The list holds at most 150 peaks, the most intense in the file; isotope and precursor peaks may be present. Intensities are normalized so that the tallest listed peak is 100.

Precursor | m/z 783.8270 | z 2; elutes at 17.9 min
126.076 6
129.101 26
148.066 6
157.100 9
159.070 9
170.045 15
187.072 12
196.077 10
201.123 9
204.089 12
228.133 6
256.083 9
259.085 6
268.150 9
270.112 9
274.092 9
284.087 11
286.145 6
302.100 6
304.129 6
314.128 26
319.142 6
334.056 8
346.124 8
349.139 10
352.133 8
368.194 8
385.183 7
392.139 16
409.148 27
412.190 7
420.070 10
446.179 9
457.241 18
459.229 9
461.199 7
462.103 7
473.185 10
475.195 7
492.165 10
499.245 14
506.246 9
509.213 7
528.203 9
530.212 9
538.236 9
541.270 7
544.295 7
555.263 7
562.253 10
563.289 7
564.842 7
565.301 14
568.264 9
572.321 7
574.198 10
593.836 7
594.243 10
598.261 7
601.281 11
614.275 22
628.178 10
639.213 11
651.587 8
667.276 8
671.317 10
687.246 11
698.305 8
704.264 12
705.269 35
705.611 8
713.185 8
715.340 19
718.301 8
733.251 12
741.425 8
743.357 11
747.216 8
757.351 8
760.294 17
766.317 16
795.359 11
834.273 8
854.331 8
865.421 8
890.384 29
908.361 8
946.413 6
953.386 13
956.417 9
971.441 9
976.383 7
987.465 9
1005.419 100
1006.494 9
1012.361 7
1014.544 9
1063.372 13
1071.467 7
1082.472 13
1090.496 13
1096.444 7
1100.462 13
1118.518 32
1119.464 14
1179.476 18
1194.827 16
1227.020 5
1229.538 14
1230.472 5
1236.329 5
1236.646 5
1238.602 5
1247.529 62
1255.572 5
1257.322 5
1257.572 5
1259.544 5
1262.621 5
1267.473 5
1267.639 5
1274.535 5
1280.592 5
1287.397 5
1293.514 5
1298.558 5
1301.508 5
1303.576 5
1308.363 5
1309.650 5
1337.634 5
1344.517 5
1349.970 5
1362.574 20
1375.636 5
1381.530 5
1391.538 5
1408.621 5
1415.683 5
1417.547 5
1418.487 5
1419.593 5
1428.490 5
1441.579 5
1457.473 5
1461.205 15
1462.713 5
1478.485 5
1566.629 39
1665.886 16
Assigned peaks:
953.39: y8
499.25: b5
614.28: b6
890.38: b8
1005.42: b9
1118.52: b10
1247.53: b11
1362.57: b12
1419.59: b13
187.07: y2-H2O
302.10: y3-H2O
1229.54: b11-H2O
461.20: internal-PTDF
473.19: internal-DLED
705.27: internal-PTDFED
Leading candidate: DGKPTDFEDLEDGE, 0.99
Elemental formula: C65H95N15O30
Monoisotopic mass: 1565.6369 Da
Share of listed intensity explained: 24%
Backbone bonds with an ion: 8 of 13
Taxon: Homo sapiens
Neutral mass: 1565.639 Da

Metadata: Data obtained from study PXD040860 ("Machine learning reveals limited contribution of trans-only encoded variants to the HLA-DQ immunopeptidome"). The sample under study is from Homo sapiens. Conditions of this sample: run type: fraction series; strain: IHW09084; material: HLA-homozygous B lymphoblastoid cells; medium: RPMI with 15% fetal bovine serum and sodium pyruvate; extract: HLA-DQ-bound peptides (SPVL3 antibody affinity eluate); fraction: RP-HPLC fraction 19. No protease digestion was performed before the peptides were measured. MS instrument: TripleTOF 5600.